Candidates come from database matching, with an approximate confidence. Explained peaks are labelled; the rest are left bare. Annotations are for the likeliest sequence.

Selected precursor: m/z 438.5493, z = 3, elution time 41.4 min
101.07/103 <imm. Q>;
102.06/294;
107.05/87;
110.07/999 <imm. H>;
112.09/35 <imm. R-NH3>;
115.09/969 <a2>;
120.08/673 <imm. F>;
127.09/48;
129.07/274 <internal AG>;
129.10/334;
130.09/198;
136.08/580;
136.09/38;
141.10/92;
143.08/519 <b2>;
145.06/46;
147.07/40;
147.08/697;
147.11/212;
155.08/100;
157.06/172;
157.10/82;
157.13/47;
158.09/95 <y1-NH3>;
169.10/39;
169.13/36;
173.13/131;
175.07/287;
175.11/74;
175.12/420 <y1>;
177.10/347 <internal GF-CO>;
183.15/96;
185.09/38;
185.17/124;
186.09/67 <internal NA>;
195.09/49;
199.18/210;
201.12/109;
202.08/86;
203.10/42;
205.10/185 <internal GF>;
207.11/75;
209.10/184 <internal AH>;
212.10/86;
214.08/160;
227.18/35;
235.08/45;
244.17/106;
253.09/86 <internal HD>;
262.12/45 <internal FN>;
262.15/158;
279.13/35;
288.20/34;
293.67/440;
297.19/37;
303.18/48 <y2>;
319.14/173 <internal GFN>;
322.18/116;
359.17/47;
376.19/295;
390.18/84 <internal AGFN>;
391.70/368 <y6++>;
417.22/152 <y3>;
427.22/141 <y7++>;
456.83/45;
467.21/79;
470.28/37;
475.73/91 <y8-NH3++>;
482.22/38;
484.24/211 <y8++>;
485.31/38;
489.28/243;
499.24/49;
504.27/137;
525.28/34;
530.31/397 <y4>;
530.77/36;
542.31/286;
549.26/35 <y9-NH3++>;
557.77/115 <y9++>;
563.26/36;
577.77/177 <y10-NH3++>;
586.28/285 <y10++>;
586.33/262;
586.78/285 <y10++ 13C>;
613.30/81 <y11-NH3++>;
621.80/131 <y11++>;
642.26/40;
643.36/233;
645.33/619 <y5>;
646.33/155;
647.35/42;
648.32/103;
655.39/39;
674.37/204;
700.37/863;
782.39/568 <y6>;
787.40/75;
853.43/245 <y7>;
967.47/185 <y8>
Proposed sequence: AAGFNAHDLNQR
Probability: 99%
Lower-ranked matches: none found
Calculated mass: 1312.6272 Da; Matched intensity: 51%; Neutral mass: 1312.626 Da; Order not shown by the fragments: none

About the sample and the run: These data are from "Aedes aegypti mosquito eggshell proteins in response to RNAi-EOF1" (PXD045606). Species of origin: Aedes aegypti aegypti. The sample: material: eggshell from mature ovarian follicles; extract: 6 M guanidine hydrochloride extraction, gel band; time: 4 days after blood meal. The sample was digested using trypsin. Mass spectrometer: Q Exactive Plus.